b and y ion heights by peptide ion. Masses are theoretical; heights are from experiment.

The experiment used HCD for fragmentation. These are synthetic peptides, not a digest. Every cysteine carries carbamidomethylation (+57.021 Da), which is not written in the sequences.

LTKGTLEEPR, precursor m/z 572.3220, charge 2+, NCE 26
175.119	2	y1
215.139	11	b2
272.172	46	y2
343.234	7	b3
400.255	6	b4
401.209	7	y7++
401.214	7	y3
465.256	100	y8++
501.303	5	b5
515.780	41	y9++
530.257	11	y4
614.387	5	b6
643.341	16	y5
743.430	3	b7
744.389	14	y6
801.410	81	y7
872.472	19	b8
929.505	23	y8
1030.553	1	y9

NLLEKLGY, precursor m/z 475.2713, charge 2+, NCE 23
182.081	7	y1
228.134	100	b2
239.103	7	y2
341.218	27	b3
352.187	2	y3
356.224	1	b6++
361.708	6	y6++
384.734	1	b7++
418.250	12	y7++
470.261	2	b4
480.282	9	y4
598.356	1	b5
609.324	40	y5
711.440	2	b6
722.408	94	y6
768.461	2	b7
835.492	2	y7

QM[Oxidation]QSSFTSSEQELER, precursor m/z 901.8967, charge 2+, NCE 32
175.119	61	y1
276.101	46	b2
304.162	14	y2
417.246	13	y3
546.288	12	y4
674.347	15	y5
803.389	13	y6
890.421	52	y7
977.453	85	y8
1078.501	100	y9
1225.570	75	y10
1312.602	68	y11
1399.634	46	y12
1527.692	34	y13

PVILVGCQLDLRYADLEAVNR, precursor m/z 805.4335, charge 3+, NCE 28
175.119	4	y1
197.128	76	b2
310.213	62	b3
423.297	39	b4
459.267	5	y4
522.365	17	b5
525.764	3	y9++
579.386	2	b6
588.310	2	y5
603.815	4	y10++
660.357	33	y11++
701.394	12	y6
717.870	6	y12++
764.421	2	b13++
774.412	5	y13++
816.421	2	y7
838.442	5	y14++
857.453	3	b15++
918.457	11	y15++
946.968	100	y16++
996.502	73	y17++
1053.044	52	y18++
1095.587	4	b10
1109.586	60	y19++
1159.120	9	y20++

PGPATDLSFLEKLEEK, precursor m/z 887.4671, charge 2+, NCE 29
147.113	7	y1
155.081	14	b2
252.134	15	b3
276.155	22	y2
323.171	23	b4
405.198	14	y3
424.219	7	b5
518.282	21	y4
518.290	21	y8++
539.246	29	b6
628.830	1	b12++
646.377	19	y5
652.330	10	b7
685.372	3	b13++
726.385	10	y12++
739.362	6	b8
749.893	11	b14++
761.904	4	y13++
775.420	14	y6
810.430	100	y14++
814.414	17	b15++
838.941	56	y15++
886.430	7	b9
888.504	15	y7
999.515	8	b10
1035.572	16	y8
1122.604	40	y9
1128.557	14	b11
1235.688	30	y10
1256.652	9	b12
1350.715	27	y11
1369.736	9	b13
1451.763	26	y12
1498.779	11	b14
1522.800	8	y13
1619.853	4	y14
1627.821	2	b15
1676.874	5	y15

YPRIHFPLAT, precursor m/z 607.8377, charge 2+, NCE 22
120.066	1	y1
191.103	1	y2
304.187	1	y3
401.239	27	y4
407.722	6	b6++
417.224	1	b3
456.248	9	b7++
512.790	44	b8++
526.306	1	y9++
530.309	1	b4
548.308	100	y5
548.309	100	b9++
667.367	12	b5
685.367	1	y6
814.436	35	b6
954.552	1	y8
1024.573	2	b8

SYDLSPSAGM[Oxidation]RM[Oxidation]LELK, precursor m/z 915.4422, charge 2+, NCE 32
147.113	21	y1
251.103	23	b2
260.197	30	y2
366.130	100	b3
389.239	4	y3
479.214	14	b4
502.324	2	y4
566.246	18	b5
632.823	26	y11++
649.359	1	y5
676.339	9	y12++
732.881	11	y13++
750.330	1	b7
785.847	3	b14++
790.395	4	y14++
821.368	2	b8
1009.517	5	y8
1080.554	3	y9
1167.586	2	y10
1264.639	24	y11
1351.671	9	y12
1570.688	4	b14
1683.772	2	b15

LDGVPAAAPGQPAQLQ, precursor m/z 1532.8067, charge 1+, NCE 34
147.076	7	y1
229.118	1	b2
260.160	6	y2
286.140	6	b3
385.208	4	b4
388.219	7	y3
459.256	3	y4
553.298	2	b6
556.309	100	y5
624.335	4	b7
684.367	3	y6
695.372	7	b8
838.442	67	y8
849.446	1	b10
909.479	10	y9
977.505	3	b11
1148.606	5	y12

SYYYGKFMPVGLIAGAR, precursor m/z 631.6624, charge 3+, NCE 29
175.119	23	y1
251.103	30	b2
303.178	29	y3
374.215	56	y4
414.166	15	b3
427.266	24	y9++
487.299	53	y5
492.787	4	y10++
569.257	5	b9++
600.383	11	y6
630.368	9	y12++
647.302	6	b11++
657.404	100	y7
658.879	17	y13++
703.844	4	b12++
740.411	30	y14++
756.473	19	y8
821.942	52	y15++
853.525	54	y9
903.474	7	y16++
909.414	23	b7
984.566	15	y10
1040.455	33	b8
1131.634	19	y11
1293.597	12	b11
1406.681	11	b12

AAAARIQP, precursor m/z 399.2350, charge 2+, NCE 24
116.071	50	y1
143.081	43	b2
214.119	7	b3
285.156	2	b4
328.198	3	y6++
341.703	7	b7++
363.716	3	y7++
441.257	5	b5
513.314	5	y4
554.341	10	b6
584.352	21	y5
655.389	100	y6
682.399	55	b7
726.426	10	y7

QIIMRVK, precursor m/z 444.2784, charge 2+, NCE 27
147.113	15	y1
242.150	15	b2
246.181	3	y2
267.165	2	y4++
321.691	1	b5++
323.707	20	y5++
355.234	2	b3
371.226	24	b6++
380.249	2	y6++
402.282	15	y3
533.323	46	y4
642.376	1	b5
646.407	100	y5
741.444	3	b6
759.491	8	y6

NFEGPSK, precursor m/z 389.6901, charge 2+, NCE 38
147.113	61	y1
234.145	24	y2
331.198	42	y3
388.219	100	y4
517.262	23	y5
664.330	4	y6

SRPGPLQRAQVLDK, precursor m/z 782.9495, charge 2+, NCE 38
147.113	16	y1
244.140	46	b2
262.140	20	y2
375.224	9	y3
446.759	5	b8++
482.278	6	b9++
546.307	9	b10++
595.841	6	b11++
608.352	9	b6
652.383	11	b12++
661.383	31	y12++
709.897	100	b13++
739.434	5	y13++
1303.759	5	b12
1321.759	29	y12